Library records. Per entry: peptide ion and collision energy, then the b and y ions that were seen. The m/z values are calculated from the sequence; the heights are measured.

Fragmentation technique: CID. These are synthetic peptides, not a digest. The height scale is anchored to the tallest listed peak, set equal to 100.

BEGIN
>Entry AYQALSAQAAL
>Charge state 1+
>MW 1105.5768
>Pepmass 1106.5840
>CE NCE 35
mass/charge|norm. int.|annotation
547.287|4.0|b5
560.304|1.0|y6
634.320|4.0|b6
705.357|9.0|b7
744.425|2.0|y8
833.415|15.0|b8
872.484|2.0|y9
904.452|72.0|b9
975.489|100.0|b10
END

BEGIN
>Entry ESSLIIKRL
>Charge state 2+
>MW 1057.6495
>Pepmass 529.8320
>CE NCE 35
mass/charge|norm. int.|annotation
217.082|4.0|b2
288.203|29.0|y2
304.114|8.0|b3
321.737|8.0|y5²⁺
378.279|10.0|y6²⁺
416.298|100.0|y3
417.198|31.0|b4
421.795|48.0|y7²⁺
464.285|99.0|b8²⁺
465.311|54.0|y8²⁺
642.466|79.0|y5
643.366|26.0|b6
755.550|15.0|y6
842.582|13.0|y7
927.562|2.0|b8
929.614|1.0|y8
END

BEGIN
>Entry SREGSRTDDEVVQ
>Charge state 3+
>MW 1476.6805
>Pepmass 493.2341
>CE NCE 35
mass/charge|norm. int.|annotation
147.076|6.0|y1
246.145|5.0|y2
445.210|6.0|b8²⁺
567.245|2.0|b10²⁺
616.779|26.0|b11²⁺
617.781|24.0|y11²⁺
666.313|100.0|b12²⁺
END

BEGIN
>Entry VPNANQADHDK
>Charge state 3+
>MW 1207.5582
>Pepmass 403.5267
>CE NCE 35
mass/charge|norm. int.|annotation
197.128|2.0|b2
449.704|3.0|y8²⁺
496.251|2.0|b5
506.726|18.0|y9²⁺
514.226|5.0|y4
531.734|5.0|b10²⁺
555.252|100.0|y10²⁺
585.263|3.0|y5
624.310|2.0|b6
END

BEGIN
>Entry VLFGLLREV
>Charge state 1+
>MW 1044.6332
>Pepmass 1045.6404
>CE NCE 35
mass/charge|norm. int.|annotation
403.230|7.0|y3
417.250|4.0|b4
516.314|4.0|y4
530.334|8.0|b5
629.398|2.0|y5
643.418|6.0|b6
686.420|5.0|y6
799.519|30.0|b7
833.488|6.0|y7
928.561|21.0|b8
946.572|100.0|y8
END

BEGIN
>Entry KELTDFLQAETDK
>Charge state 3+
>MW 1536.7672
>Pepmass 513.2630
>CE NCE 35
mass/charge|norm. int.|annotation
262.140|4.0|y2
282.137|7.0|y5²⁺
346.167|37.0|y6²⁺
363.187|12.0|y3
367.690|7.0|b6²⁺
371.229|4.0|b3
402.709|22.0|y7²⁺
424.232|77.0|b7²⁺
472.277|3.0|b4
476.243|8.0|y8²⁺
488.261|95.0|b8²⁺
492.230|33.0|y4
523.779|17.0|b9²⁺
563.267|96.0|y5
584.280|3.0|y10²⁺
587.304|19.0|b5
588.301|17.0|b10²⁺
638.825|7.0|b11²⁺
640.822|1.0|y11²⁺
691.326|100.0|y6
696.338|14.0|b12²⁺
705.343|3.0|y12²⁺
734.372|73.0|b6
804.410|7.0|y7
847.456|31.0|b7
975.515|4.0|b8
END

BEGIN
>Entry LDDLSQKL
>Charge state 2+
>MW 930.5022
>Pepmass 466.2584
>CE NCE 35
mass/charge|norm. int.|annotation
132.102|1.0|y1
229.118|35.0|b2
260.197|16.0|y2
344.145|38.0|b3
352.203|2.0|y6²⁺
388.255|9.0|y3
400.711|48.0|b7²⁺
409.716|18.0|y7²⁺
457.229|100.0|b4
475.287|45.0|y4
544.261|6.0|b5
588.372|18.0|y5
672.320|17.0|b6
703.398|80.0|y6
800.415|42.0|b7
818.425|24.0|y7
END